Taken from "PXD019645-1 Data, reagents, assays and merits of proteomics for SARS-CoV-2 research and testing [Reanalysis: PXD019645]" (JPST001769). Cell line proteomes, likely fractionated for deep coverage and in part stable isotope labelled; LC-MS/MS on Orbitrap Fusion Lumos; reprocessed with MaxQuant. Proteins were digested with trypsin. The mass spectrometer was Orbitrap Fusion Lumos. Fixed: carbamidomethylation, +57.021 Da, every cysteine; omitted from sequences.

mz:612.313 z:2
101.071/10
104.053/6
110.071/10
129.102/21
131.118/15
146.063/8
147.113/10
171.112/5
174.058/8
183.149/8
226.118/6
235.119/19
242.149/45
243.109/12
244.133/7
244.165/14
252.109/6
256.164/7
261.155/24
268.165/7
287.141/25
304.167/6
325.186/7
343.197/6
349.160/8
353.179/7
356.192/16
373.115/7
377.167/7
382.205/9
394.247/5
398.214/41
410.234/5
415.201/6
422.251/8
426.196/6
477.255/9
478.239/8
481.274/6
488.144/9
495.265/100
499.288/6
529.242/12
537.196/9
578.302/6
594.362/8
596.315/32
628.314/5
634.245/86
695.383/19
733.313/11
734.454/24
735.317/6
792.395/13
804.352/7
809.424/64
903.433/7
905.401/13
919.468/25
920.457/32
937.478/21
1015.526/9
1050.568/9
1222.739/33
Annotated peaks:
101.071  immonium Q
104.053  immonium M
110.071  immonium H
129.102  y1-H2O
146.063  a1
147.113  y1
174.058  b1
235.119  int(PH)
242.149  int(LQ)
243.109  int(QN)
252.109  int(HN)
261.155  y2
287.141  b2
349.160  int(PHN)
356.192  int(LQN)
398.214  y3
415.201  b3
477.255  y4-H2O
478.239  y4-NH3
495.265  y4
529.242  b4
578.302  y5-H2O
596.315  y5
628.314  b5
695.383  y6
792.395  y7-NH3
809.424  y7
919.468  y8-H2O
920.457  y8-NH3
937.478  y8
1050.568  y9
Top candidate: [Acetyl]-MLQNVTPHNK (confident, 99%)
Modifications: acetylation on the N-terminus | Share of listed intensity explained: 63% | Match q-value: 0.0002 | Precursor neutral mass: 1222.611 Da